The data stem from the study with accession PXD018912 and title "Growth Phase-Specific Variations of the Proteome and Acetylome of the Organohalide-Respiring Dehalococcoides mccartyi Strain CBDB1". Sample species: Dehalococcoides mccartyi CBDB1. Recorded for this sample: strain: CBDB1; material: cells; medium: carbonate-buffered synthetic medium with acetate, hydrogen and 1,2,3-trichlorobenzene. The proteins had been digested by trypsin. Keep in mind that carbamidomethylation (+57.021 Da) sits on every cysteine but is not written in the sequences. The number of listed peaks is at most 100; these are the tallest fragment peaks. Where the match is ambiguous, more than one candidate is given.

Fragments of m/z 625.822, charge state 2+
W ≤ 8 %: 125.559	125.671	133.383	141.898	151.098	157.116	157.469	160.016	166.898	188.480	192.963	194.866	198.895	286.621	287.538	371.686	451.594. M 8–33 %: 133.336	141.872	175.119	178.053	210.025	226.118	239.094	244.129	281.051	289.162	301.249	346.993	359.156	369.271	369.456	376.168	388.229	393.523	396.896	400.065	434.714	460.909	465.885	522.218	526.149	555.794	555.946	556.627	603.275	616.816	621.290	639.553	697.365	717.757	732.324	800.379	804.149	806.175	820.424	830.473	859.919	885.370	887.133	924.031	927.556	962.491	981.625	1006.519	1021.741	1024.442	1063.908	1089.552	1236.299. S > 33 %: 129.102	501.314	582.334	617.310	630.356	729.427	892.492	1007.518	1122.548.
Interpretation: KDDYVEIVNR - 0.99
Modified residues: none
Molecular formula: C54H87N15O19
Calculated mass: 1249.6303 Da
Bond coverage: 9 of 9
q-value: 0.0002
Protein match: Uncharacterized protein (cbdbA1138, A0A916NVH5)
Residues: 48-57
Protein's organism: Dehalococcoides mccartyi
Measured neutral mass: 1249.629 Da
Residues the ladder does not order: none
Fragment ions: {"1122.548": "y9", "617.310": "precursor-NH3++", "1007.518": "y8", "630.356": "y5", "892.492": "y7", "729.427": "y6", "501.314": "y4", "616.816": "precursor-H2O++", "244.129": "b2", "359.156": "b3", "175.119": "y1", "388.229": "y3", "289.162": "y2", "226.118": "b2-H2O", "621.290": "b5", "603.275": "b5-H2O", "522.218": "b4", "732.324": "b6-H2O", "962.491": "b8"}